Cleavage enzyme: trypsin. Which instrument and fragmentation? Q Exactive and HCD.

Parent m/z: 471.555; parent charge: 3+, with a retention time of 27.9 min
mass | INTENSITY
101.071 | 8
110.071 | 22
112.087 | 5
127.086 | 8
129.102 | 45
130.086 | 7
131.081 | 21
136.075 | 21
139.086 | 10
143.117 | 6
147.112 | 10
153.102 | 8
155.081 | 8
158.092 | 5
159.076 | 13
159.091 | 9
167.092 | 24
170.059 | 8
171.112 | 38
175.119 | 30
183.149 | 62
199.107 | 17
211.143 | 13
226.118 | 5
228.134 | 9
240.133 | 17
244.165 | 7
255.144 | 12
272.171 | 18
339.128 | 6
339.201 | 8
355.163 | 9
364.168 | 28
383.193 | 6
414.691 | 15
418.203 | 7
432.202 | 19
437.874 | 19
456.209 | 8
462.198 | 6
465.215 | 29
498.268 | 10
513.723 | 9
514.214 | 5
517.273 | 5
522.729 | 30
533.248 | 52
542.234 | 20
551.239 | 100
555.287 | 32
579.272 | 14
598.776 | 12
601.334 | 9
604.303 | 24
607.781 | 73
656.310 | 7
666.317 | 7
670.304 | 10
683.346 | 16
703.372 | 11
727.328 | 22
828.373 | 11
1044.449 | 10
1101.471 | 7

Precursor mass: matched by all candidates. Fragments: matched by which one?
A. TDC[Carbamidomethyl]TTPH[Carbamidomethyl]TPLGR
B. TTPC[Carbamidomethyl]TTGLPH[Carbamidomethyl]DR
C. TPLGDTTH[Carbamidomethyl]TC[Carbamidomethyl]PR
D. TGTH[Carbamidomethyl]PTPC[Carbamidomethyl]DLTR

Select C (TPLGDTTH[Carbamidomethyl]TC[Carbamidomethyl]PR). Matched ions (b and y): 3 for A, 2 for B, 16 for C and 3 for D.

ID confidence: strong
Assigned peaks:
immonium H	110.07
immonium R-NH3	112.09
y1-NH3	158.09
a2	171.11
y1	175.12
internal PL-CO	183.15
b2	199.11
internal PL	211.14
y2-NH3	255.14
y2	272.17
y5-H2O(2+)	355.16
y5(2+)	364.17
internal PLGD	383.19
y6(2+)	414.69
y3	432.20
y11(3+)	437.87
y7-H2O(2+)	456.21
y7(2+)	465.22
y8-H2O(2+)	513.72
y8-NH3(2+)	514.21
y8(2+)	522.73
y4	533.25
y9-H2O(2+)	542.23
y9(2+)	551.24
y10-H2O(2+)	598.78
y10(2+)	607.78
y11(2+)	656.31
y5	727.33
y6	828.37
y8	1044.45
y9	1101.47